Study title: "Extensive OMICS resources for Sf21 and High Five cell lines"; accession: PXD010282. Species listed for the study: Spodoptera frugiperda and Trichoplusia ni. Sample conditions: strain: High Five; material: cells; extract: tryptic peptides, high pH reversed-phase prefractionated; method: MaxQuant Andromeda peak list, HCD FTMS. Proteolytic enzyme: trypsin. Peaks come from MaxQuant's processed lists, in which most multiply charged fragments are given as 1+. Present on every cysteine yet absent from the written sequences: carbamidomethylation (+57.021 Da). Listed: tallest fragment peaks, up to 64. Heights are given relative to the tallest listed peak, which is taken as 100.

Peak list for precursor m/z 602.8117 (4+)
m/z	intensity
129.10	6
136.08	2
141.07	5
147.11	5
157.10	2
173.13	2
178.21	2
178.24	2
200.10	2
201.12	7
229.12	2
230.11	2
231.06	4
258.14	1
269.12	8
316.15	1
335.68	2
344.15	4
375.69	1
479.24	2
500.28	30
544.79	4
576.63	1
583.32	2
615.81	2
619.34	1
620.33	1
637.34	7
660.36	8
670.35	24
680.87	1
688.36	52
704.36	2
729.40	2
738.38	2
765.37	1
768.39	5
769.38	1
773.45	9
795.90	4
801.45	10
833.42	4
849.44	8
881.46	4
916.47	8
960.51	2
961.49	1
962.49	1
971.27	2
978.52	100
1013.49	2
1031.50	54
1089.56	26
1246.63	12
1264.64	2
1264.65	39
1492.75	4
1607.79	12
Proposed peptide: LRETTSIDDLGTQPLMHPQQK
Confidence: very high, 99%
Mods: none
Elemental formula: C102H170N30O35S
Intensity explained: 88%
Bond coverage: 11 of 20
Organism: Trichoplusia ni
Neutral mass: 2407.218 Da
Residues whose order the peaks leave open: L1-T4, T5-S6, G11-Q13, H17-Q20
Peak labels:
129.10	6	y1-H2O
136.08	2	unassigned
141.07	5	unassigned
147.11	5	y1
157.10	2	unassigned
173.13	2	SI-CO internal
178.21	2	unassigned
178.24	2	unassigned
200.10	2	unassigned
201.12	7	SI internal
229.12	2	ID internal
230.11	2	TQ internal
231.06	4	DD internal
258.14	1	y2-NH3
269.12	8	unassigned
316.15	1	SID internal
335.68	2	b6-H2O²⁺
344.15	4	IDD internal
375.69	1	unassigned
479.24	2	PLMH internal
500.28	30	b4
544.79	4	unassigned
576.63	1	unassigned
583.32	2	b5-H2O
615.81	2	unassigned
619.34	1	unassigned
620.33	1	unassigned
637.34	7	y5
660.36	8	a6
670.35	24	b6-H2O
680.87	1	unassigned
688.36	52	b6
704.36	2	unassigned
729.40	2	unassigned
738.38	2	y13-NH3²⁺
765.37	1	unassigned
768.39	5	y6
769.38	1	unassigned
773.45	9	a7
795.90	4	unassigned
801.45	10	b7
833.42	4	unassigned
849.44	8	unassigned
881.46	4	y7
916.47	8	b8
960.51	2	unassigned
961.49	1	y8-NH3
962.49	1	y8-NH3 13C
971.27	2	unassigned
978.52	100	y8
1013.49	2	b9-H2O
1031.50	54	b9
1089.56	26	y9-NH3
1246.63	12	y11-H2O
1264.64	2	unassigned
1264.65	39	y11
1492.75	4	y13
1607.79	12	y14